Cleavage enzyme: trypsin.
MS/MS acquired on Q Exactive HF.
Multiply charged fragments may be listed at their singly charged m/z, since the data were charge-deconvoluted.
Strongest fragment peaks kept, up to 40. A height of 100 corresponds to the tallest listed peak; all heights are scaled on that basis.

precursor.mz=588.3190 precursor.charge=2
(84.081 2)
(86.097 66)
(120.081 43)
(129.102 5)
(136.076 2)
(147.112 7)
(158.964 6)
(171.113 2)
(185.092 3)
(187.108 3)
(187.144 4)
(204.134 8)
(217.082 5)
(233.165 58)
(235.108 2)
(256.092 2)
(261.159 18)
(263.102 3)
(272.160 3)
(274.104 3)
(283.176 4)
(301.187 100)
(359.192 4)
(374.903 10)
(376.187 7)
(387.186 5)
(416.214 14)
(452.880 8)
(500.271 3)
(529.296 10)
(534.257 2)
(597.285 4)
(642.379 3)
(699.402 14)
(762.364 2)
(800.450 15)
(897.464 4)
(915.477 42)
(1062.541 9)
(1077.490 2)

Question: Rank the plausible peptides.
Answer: LFDTGLLDPGK
Chance of being right: 99%

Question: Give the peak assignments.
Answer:
301.187,y3
86.097,imm L/I
233.165,a2
120.081,imm F
915.477,y9
261.159,b2
800.450,y8
416.214,y4
699.402,y7
529.296,y5
1062.541,y10
204.134,y2
147.112,y1
376.187,b3
387.186,internal-DTGL
217.082,internal-DT
129.102,y1-18
897.464,y9-18
283.176,y3-18
263.102,internal-FD
274.104,internal-DTG
272.160,internal-TGL
187.108,y2-17
642.379,y6
84.081,imm K-17
256.092,internal-DTG-18
171.113,internal-GL
235.108,internal-FD-28
534.257,b5

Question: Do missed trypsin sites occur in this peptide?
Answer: Zero missed sites.